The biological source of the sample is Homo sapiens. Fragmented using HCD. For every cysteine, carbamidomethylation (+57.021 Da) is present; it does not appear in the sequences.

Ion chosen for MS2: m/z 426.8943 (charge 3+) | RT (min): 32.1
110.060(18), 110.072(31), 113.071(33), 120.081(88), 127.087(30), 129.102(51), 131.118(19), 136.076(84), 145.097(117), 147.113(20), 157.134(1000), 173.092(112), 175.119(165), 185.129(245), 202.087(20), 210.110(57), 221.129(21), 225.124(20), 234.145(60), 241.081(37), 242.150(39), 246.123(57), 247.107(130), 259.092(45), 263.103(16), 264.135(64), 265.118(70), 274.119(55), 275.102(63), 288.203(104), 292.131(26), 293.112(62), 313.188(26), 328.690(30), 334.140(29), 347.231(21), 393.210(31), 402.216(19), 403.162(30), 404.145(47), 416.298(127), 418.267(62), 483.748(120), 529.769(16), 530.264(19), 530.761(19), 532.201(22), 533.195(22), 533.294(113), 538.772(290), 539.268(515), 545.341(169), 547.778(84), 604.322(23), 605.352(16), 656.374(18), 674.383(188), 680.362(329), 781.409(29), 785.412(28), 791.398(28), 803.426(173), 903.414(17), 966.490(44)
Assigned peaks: y1 +R = 175.119; y2 +I = 288.203; y3 +K = 416.298; y4 +E = 545.341; y5 +E = 674.383; y6 +E = 803.426; y6^2+ = 402.216; y7 +Y = 966.490; y7^2+ = 483.748; y8^2+ +Q = 547.778; y9^2+ +L = 604.322; b2 +AL = 185.129; b3 +Q = 313.188; y5-H2O = 656.374; y5-H2O^2+ = 328.690; y6-H2O = 785.412; y6-H2O^2+ = 393.210; y8-H2O^2+ = 538.772; y8-NH3^2+ = 539.268; a2 = 157.134; internal-EE-H2O = 241.081; internal-LQ = 242.150; internal-EE = 259.092; internal-QY-CO = 264.135; internal-YE-CO = 265.118; internal-YE-H2O = 275.102; internal-QY = 292.131; internal-YE = 293.112; Y immonium = 136.076
Candidates: {"ALQYEEEKIR": 0.99}
Calculated monoisotopic mass: 1277.6616 Da; Precursor mass error: -0.4 ppm; Share of listed intensity explained: 69%; Bonds covered: 9 of 9; Order not fixed by the main ion series: none